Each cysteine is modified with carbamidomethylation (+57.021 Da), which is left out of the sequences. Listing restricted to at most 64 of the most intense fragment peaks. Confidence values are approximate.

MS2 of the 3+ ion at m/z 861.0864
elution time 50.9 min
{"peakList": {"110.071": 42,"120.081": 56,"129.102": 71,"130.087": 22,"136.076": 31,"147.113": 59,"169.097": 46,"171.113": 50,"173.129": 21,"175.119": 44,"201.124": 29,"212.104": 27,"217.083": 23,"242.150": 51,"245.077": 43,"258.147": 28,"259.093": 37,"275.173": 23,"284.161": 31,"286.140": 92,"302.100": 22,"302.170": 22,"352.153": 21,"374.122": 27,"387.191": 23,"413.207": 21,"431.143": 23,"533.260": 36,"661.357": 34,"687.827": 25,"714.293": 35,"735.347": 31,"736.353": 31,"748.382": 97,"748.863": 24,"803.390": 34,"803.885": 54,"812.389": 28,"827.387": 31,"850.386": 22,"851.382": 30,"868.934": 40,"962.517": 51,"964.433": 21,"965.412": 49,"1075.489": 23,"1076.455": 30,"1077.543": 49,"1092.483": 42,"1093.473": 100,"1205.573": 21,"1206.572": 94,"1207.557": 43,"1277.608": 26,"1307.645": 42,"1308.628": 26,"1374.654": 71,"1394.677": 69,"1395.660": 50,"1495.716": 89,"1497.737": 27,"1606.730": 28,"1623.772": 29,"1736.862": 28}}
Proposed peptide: LGDEETSIIQTSTEDTLSKEEQK
Certainty: very strong
Formula: C106H177N27O47
Calculated mass: 2580.2290 Da
Mass error: +3.2 ppm
Cleavages seen: 15 of 22
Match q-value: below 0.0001
Measured neutral mass: 2580.237 Da
Residues whose order the peaks leave open: L1-G2, E4-I8, T16-L17
Marked peaks: 147.113 = y1+ | 275.173 = y2+ | 533.260 = y4+ | 661.357 = y5+ | 748.382 = y6+ | 962.517 = y8+ | 1077.543 = y9+ | 1206.572 = y10+ | 1307.645 = y11+ | 1394.677 = y12+ | 1495.716 = y13+ | 1623.772 = y14+ | 812.389 = y14++ | 1736.862 = y15+ | 868.934 = y15++ | 171.113 = b2+ | 286.140 = b3+ | 129.102 = y1-H2O+ | 130.087 = y1-NH3+ | 387.191 = y3-NH3+ | 1606.730 = y14-NH3+ | 803.390 = y14-H2O++ | 803.885 = y14-NH3++ | 714.293 = b7-H2O+ | 827.387 = b8-H2O+ | 258.147 = a3+ | 173.129 = int. SI-CO | 201.124 = int. SI | 217.083 = int. DT | 242.150 = int. IQ | 245.077 = int. DE | 259.093 = int. EE | 284.161 = int. TSI-H2O | 302.100 = int. GDE | 302.170 = int. TSI | 374.122 = int. DEE | 431.143 = int. GDEE

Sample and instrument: Sample species: Oryctolagus cuniculus. Brain tissue EVs isolated by differential centrifugation and size exclusion chromatography; SDS solubilization, trypsin/LysC digestion, C18 desalting; nanoLC-MS/MS on Orbitrap Exploris 240, 110 min gradient, label-free. Sample conditions: material: brain-derived extracellular vesicles. Digestion enzyme: trypsin. Measured on Orbitrap Exploris 240.